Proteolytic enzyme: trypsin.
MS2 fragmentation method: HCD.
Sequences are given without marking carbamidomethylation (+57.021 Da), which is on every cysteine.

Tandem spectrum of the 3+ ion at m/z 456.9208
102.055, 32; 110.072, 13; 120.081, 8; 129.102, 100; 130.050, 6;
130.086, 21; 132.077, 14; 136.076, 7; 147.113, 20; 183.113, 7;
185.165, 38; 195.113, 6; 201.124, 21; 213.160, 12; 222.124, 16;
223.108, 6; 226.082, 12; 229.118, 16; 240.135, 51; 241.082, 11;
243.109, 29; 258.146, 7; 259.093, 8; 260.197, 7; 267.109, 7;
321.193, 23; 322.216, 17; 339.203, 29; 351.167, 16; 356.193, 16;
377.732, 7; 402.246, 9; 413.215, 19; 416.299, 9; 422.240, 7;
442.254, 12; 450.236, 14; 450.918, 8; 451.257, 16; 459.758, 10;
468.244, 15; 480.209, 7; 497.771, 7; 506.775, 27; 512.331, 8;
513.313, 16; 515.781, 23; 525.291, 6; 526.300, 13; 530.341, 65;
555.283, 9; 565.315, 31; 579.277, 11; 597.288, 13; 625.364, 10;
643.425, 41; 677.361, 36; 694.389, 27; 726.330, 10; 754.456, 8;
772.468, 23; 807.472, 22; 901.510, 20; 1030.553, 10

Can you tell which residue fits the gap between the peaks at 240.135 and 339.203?
The gap equals 99.068 and corresponds to valine (V), which has a residue mass of 99.068.

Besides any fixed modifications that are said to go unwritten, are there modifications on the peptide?
Yes. Reportable: cyclisation to pyroglutamate on the N-terminus.

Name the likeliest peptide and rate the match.
[-17.0265]-QKVEEELNRLK
Match probability: 99%

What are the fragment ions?
imm. E (102.055), y1-H2O (129.102), y1-NH3 (130.086), y1 (147.113), VE-CO internal (201.124), b2-H2O (222.124), b2-NH3 (223.108), VE internal (229.118), b2 (240.135), EE-H2O internal (241.082), EE internal (259.093), y2 (260.197), b3-H2O (321.193), y5++ (322.216), b3 (339.203), y6-H2O++ (377.732), y3 (416.299), y7-H2O++ (442.254), b4-H2O (450.236), precursor-H2O+++ (450.918), y7++ (451.257), b4 (468.244), y8-H2O++ (506.775), y4-H2O (512.331), y4-NH3 (513.313), y8++ (515.781), y4 (530.341), b9++ (555.283), y9++ (565.315), b5-H2O (579.277), b5 (597.288), y5 (643.425), b6 (726.330), y6-H2O (754.456), y6 (772.468), y7 (901.510), y8 (1030.553)